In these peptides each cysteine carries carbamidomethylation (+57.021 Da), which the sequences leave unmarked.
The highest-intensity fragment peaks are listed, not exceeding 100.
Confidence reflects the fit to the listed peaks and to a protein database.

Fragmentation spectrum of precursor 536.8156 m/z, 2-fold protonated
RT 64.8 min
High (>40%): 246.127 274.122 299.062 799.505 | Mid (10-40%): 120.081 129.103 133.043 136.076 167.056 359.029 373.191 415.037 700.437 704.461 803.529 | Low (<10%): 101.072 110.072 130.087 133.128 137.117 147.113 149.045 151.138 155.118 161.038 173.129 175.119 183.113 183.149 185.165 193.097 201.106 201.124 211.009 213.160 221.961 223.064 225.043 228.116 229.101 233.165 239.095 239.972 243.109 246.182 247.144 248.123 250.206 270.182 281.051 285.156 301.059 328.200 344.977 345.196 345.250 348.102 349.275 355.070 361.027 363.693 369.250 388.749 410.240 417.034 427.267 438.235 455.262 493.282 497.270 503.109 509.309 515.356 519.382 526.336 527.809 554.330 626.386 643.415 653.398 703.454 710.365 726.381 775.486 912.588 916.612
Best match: CLVGQGLVVK
Confidence: 99%
Lower-ranked matches: none found
Modifications: only the fixed ones
Chemical formula: C47H85N13O13S
Share of listed intensity explained: 44%
Bond coverage: 8 of 9
Source protein: High affinity nerve growth factor receptor (NTRK1, P04629)
Organism: Homo sapiens
Peak annotations: 101.072: imm(Q) | 129.103: y1-H2O | 130.087: y1-NH3 | 133.043: a1 | 147.113: y1 | 185.165: int LV-CO | 213.160: int LV | 243.109: int GQG | 246.127: a2 | 246.182: y2 | 270.182: int LVG | 274.122: b2 | 285.156: int VGQ | 345.196: a3 | 345.250: y3 | 369.250: int GLVV | 373.191: b3 | 515.356: y5 | 527.809: prec-H2O++ | 626.386: y6-NH3 | 643.415: y6 | 700.437: y7 | 710.365: b7-H2O | 799.505: y8 | 912.588: y9

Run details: The specimen is from Homo sapiens. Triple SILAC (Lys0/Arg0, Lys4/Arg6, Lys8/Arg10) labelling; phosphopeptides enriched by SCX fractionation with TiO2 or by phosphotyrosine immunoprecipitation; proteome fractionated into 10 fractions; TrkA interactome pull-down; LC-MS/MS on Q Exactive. Conditions of this sample: strain: SH-SY5Y; material: cells; genotype: tetracycline-inducible TrkA expression, induced; treatment: NGF, unstimulated control (SILAC mix); method: Q Exactive, triple SILAC labelling; extract: TrkA interactome pull-down; silac time points: 0, 5, 10 min. Fragmentation technique: HCD.